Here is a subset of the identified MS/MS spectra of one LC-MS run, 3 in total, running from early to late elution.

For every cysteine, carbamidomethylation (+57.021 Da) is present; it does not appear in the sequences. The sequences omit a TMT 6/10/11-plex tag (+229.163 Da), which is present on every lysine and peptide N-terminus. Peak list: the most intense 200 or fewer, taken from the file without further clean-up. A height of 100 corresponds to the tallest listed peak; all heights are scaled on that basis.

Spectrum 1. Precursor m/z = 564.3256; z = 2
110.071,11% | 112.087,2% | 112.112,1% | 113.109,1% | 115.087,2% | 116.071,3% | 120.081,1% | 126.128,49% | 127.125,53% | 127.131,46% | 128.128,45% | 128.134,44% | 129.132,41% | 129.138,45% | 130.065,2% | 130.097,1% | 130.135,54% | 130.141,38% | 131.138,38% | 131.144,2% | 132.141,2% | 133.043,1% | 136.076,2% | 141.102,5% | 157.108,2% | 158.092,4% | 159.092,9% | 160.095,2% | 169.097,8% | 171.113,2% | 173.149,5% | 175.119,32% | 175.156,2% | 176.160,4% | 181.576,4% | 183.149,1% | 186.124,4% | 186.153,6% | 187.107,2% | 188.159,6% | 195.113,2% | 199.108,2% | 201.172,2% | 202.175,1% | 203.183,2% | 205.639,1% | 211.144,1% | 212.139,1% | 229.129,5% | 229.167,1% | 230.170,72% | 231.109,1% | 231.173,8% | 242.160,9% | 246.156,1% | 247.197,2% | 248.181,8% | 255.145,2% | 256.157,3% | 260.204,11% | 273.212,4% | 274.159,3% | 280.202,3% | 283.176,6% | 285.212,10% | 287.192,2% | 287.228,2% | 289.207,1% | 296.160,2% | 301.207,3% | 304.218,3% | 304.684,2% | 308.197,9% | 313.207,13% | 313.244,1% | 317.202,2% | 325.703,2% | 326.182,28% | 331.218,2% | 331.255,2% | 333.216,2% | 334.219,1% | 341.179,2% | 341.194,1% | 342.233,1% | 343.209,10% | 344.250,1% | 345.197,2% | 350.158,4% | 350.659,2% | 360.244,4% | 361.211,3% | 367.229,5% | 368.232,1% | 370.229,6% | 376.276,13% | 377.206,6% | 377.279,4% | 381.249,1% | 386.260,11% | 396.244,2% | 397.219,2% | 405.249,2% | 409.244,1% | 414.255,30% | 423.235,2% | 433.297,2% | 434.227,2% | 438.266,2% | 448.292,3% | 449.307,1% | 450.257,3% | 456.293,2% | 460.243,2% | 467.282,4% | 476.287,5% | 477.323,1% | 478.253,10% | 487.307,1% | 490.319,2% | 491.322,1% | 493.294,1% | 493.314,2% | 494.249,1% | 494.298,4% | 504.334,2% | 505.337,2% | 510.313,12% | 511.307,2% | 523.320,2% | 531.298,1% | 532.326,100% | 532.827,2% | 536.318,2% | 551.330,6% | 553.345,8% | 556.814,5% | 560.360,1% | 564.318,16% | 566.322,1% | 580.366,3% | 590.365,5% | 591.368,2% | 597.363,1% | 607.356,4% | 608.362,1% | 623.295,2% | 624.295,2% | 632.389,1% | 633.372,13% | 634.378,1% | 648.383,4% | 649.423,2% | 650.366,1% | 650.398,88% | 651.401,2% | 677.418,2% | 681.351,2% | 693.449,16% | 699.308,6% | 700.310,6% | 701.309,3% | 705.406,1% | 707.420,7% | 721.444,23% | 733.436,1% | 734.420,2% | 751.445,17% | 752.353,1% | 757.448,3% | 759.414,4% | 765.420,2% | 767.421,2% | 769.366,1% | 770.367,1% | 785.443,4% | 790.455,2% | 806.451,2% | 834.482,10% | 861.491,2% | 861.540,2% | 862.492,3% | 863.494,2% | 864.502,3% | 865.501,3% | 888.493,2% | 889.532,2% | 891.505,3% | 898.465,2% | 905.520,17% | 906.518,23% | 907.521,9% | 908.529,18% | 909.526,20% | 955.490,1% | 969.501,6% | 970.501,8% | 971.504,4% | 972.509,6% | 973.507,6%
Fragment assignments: 175.119: y1, 246.156: y2, 343.209: y3, 456.293: y4, 553.345: y5, 650.398: y6, 325.703: y6++, 751.445: y7, 377.206: b1, 478.253: b2, 785.443: b5, 157.108: y1-H2O, 158.092: y1-NH3, 229.129: y2-NH3, 326.182: y3-NH3, 536.318: y5-NH3, 633.372: y6-NH3, 733.436: y7-H2O, 734.420: y7-NH3, 414.255: b2-CH4SO, 460.243: b2-H2O, 511.307: b3-CH4SO, 608.362: b4-CH4SO, 721.444: b5-CH4SO, 889.532: b7-CH4SO, 450.257: a2, 757.448: a5, 532.326: precursor-CH4SO++, 296.160: int TPP, 308.197: int PPL, 405.249: int PPLP, 409.244: int TPPL, 476.287: int PPLPA, 112.087: imm. R-NH3, 230.170: whole tag, 126.128: reporter ion, 127.125: reporter ion, 127.131: reporter ion, 128.128: reporter ion, 128.134: reporter ion, 129.132: reporter ion, 129.138: reporter ion, 130.135: reporter ion, 130.141: reporter ion, 131.138: reporter ion, 131.144: reporter ion, 132.141: reporter ion isotope, 231.173: whole tag isotope, 532.827: precursor-CH4SO++ isotope, 634.378: y6-NH3 isotope, 651.401: y6 isotope
Putative IDs:
1) M(+15.99)TPPLPAR (99%)
Modifications: oxidation on M1
Chemical formula: C47[13C]4H87N12[15N]O13S
Source protein: Glial fibrillary acidic protein (Gfap, P03995)

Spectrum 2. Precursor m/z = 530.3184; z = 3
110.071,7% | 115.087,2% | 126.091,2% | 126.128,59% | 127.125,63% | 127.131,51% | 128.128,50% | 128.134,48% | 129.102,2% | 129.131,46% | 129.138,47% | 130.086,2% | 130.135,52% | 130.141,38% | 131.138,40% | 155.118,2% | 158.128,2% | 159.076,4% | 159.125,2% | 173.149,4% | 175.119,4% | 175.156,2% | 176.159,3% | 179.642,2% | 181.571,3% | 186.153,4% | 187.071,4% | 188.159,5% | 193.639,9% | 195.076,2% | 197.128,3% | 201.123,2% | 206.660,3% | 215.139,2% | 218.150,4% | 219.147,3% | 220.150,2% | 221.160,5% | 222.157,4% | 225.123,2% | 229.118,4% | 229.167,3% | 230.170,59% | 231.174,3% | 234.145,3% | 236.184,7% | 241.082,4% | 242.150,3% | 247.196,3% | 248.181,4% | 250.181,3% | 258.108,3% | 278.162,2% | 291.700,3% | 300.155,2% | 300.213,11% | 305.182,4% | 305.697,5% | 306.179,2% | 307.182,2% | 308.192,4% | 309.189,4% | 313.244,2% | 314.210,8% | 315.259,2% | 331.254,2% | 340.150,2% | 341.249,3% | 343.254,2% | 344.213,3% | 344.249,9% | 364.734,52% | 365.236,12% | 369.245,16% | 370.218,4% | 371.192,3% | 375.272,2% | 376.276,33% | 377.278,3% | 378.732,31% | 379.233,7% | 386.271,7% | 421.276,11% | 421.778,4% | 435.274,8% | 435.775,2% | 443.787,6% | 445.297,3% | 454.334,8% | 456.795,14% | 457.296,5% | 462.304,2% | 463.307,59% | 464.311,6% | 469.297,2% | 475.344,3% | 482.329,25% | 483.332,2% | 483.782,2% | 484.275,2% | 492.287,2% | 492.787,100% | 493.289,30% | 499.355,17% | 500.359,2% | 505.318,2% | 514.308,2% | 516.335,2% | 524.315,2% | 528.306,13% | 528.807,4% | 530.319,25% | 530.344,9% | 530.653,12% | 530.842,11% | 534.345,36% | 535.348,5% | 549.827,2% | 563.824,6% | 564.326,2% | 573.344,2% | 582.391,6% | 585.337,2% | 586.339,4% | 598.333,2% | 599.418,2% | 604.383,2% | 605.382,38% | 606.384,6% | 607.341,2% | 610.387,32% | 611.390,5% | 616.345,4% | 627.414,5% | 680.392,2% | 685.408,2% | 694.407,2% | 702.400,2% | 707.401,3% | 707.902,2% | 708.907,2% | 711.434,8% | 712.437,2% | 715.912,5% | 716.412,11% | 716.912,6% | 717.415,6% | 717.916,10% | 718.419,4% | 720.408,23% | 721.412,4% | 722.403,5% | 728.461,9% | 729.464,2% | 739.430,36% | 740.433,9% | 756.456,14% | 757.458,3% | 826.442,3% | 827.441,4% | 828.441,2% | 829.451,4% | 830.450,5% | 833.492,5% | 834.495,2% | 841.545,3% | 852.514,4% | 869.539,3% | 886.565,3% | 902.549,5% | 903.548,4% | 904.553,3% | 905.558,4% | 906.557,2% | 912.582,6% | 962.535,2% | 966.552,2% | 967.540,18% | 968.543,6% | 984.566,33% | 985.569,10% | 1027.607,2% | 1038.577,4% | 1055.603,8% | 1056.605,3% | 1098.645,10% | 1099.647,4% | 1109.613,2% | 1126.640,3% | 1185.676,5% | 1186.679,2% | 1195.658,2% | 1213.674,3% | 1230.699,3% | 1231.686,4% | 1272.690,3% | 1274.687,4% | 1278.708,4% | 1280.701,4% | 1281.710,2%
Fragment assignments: 376.276: y1, 463.307: y2, 534.345: y3, 605.382: y4, 720.408: y5, 833.492: y6, 962.535: y7, 386.271: b1, 193.639: b1++, 499.355: b2, 250.181: b2++, 627.414: b3, 314.210: b3++, 756.456: b4, 378.732: b4++, 869.539: b5, 435.274: b5++, 984.566: b6, 492.787: b6++, 1055.603: b7, 528.306: b7++, 1126.640: b8, 563.824: b8++, 1213.674: b9, 607.341: b9++, 445.297: y2-H2O, 516.335: y3-H2O, 702.400: y5-H2O, 1185.676: y9-H2O, 482.329: b2-NH3, 610.387: b3-NH3, 305.697: b3-NH3++, 739.430: b4-NH3, 370.218: b4-NH3++, 852.514: b5-NH3, 966.552: b6-H2O, 967.540: b6-NH3, 483.782: b6-H2O++, 484.275: b6-NH3++, 1038.577: b7-NH3, 1109.613: b8-NH3, 1195.658: b9-H2O, 598.333: b9-H2O++, 599.418: a3, 728.461: a4, 841.545: a5, 1027.607: a7, 1098.645: a8, 524.315: precursor-H2O+++, 530.319: precursor+++, 159.076: int AS, 187.071: int DA, 201.123: int LD-CO, 229.118: int LD, 242.150: int LQ, 258.108: int QE, 300.155: int LDA, 371.192: int LQE, 230.170: whole tag, 126.128: reporter ion, 127.125: reporter ion, 127.131: reporter ion, 128.128: reporter ion, 128.134: reporter ion, 129.131: reporter ion, 129.138: reporter ion, 130.135: reporter ion, 130.141: reporter ion, 131.138: reporter ion, 231.174: whole tag isotope, 377.278: y1 isotope, 379.233: b4++ isotope, 435.775: b5++ isotope, 464.311: y2 isotope, 483.332: b2-NH3 isotope, 493.289: b6++ isotope, 500.359: b2 isotope, 528.807: b7++ isotope, 530.653: precursor+++ isotope, 535.348: y3 isotope, 564.326: b8++ isotope, 606.384: y4 isotope, 611.390: b3-NH3 isotope, 721.412: y5 isotope, 729.464: a4 isotope, 740.433: b4-NH3 isotope, 757.458: b4 isotope, 834.495: y6 isotope, 968.543: b6-NH3 isotope, 985.569: b6 isotope, 1056.605: b7 isotope, 1099.647: a8 isotope, 1186.679: y9-H2O isotope
Putative IDs:
1) RLQELDAASK (99%)
Modifications: only the fixed ones
Chemical formula: C63[13C]8H123N17[15N]2O21
Source protein: Clathrin light chain B (Cltb, Q6IRU5)

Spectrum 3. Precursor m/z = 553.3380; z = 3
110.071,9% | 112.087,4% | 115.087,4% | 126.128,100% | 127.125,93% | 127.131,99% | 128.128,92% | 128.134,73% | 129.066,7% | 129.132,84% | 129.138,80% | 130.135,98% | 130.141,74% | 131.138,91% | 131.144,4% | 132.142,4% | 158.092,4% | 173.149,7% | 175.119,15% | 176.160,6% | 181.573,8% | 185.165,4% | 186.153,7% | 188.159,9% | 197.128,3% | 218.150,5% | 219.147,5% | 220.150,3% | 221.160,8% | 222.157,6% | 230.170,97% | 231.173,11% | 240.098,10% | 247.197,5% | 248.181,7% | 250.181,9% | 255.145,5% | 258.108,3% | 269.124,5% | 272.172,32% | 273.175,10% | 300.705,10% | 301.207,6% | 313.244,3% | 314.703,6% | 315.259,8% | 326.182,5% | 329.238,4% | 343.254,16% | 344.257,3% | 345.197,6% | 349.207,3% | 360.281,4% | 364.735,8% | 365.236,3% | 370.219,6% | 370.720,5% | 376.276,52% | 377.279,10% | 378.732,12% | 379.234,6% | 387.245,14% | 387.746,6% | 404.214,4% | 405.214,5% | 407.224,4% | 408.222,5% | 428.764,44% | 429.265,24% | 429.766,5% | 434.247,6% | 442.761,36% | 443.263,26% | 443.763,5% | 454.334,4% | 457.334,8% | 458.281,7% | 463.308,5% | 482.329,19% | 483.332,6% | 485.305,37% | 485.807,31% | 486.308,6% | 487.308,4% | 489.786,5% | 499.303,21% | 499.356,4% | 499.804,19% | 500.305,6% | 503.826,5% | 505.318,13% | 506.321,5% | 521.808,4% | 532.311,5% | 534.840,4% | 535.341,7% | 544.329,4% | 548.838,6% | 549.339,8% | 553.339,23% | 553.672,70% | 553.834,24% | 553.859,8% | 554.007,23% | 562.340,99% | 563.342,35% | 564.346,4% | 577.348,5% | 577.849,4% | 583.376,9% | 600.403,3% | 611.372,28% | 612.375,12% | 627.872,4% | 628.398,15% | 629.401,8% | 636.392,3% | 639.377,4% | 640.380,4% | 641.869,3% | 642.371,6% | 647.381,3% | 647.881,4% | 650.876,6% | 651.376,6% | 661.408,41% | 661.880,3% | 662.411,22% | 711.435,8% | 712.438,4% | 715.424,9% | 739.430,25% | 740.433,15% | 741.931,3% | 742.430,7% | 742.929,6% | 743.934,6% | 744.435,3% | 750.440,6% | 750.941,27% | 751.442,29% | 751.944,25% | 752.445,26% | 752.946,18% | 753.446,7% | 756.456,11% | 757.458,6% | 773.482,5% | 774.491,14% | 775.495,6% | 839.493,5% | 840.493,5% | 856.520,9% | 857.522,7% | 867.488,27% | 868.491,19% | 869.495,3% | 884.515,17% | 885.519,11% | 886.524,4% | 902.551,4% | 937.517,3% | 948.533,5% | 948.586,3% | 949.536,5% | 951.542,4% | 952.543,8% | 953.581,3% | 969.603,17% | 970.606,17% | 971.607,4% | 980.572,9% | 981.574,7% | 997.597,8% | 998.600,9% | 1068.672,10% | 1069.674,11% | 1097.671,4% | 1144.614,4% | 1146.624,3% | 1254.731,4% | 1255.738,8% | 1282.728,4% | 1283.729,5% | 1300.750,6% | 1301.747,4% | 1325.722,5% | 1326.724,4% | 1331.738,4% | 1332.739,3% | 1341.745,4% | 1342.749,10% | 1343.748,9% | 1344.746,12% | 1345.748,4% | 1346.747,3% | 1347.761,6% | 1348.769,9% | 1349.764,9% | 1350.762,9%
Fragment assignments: 376.276: y1, 505.318: y2, 562.340: y3, 661.408: y4, 774.491: y5, 902.551: y6, 343.254: b1, 499.356: b2, 250.181: b2++, 628.398: b3, 314.703: b3++, 756.456: b4, 378.732: b4++, 884.515: b5, 442.761: b5++, 997.597: b6, 499.303: b6++, 548.838: b7++, 577.348: b8++, 1282.728: b9, 641.869: b9++, 487.308: y2-H2O, 544.329: y3-H2O, 482.329: b2-NH3, 611.372: b3-NH3, 739.430: b4-NH3, 370.219: b4-NH3++, 867.488: b5-NH3, 434.247: b5-NH3++, 980.572: b6-NH3, 315.259: a1, 600.403: a3, 856.520: a5, 969.603: a6, 1254.731: a9, 553.339: precursor+++, 240.098: int EQ-H2O, 258.108: int EQ, 112.087: imm. R-NH3, 230.170: whole tag, 126.128: reporter ion, 127.125: reporter ion, 127.131: reporter ion, 128.128: reporter ion, 128.134: reporter ion, 129.132: reporter ion, 129.138: reporter ion, 130.135: reporter ion, 130.141: reporter ion, 131.138: reporter ion, 131.144: reporter ion, 132.142: reporter ion isotope, 231.173: whole tag isotope, 344.257: b1 isotope, 370.720: b4-NH3++ isotope, 377.279: y1 isotope, 379.234: b4++ isotope, 443.263: b5++ isotope, 443.763: b5++ 2nd isotope, 483.332: b2-NH3 isotope, 499.804: b6++ isotope, 500.305: b6++ 2nd isotope, 506.321: y2 isotope, 549.339: b7++ isotope, 563.342: y3 isotope, 564.346: y3 2nd isotope, 577.849: b8++ isotope, 612.375: b3-NH3 isotope, 629.401: b3 isotope, 662.411: y4 isotope, 740.433: b4-NH3 isotope, 757.458: b4 isotope, 775.495: y5 isotope, 857.522: a5 isotope, 868.491: b5-NH3 isotope, 869.495: b5-NH3 2nd isotope, 885.519: b5 isotope, 886.524: b5 2nd isotope, 970.606: a6 isotope, 971.607: a6 2nd isotope, 981.574: b6-NH3 isotope, 998.600: b6 isotope, 1283.729: b9 isotope
Putative IDs:
1) LREQQLVGEK (99%)
Modifications: only the fixed ones
Chemical formula: C67[13C]8H130N18[15N]2O21

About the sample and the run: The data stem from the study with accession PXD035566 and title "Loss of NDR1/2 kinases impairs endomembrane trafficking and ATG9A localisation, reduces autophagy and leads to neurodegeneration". Organism(s): Mus musculus. Sample conditions: strain: C57BL/6J background; material: hippocampus; time: postnatal day 20; extract: total proteome (phospho-enrichment flow-through), high-pH reversed-phase fraction; tmt mix: 5 control and 5 Ndr1/2 double knockout hippocampi; fraction: high-pH fraction 4. The sample was digested using trypsin. How were the spectra acquired? On Orbitrap Eclipse, using HCD.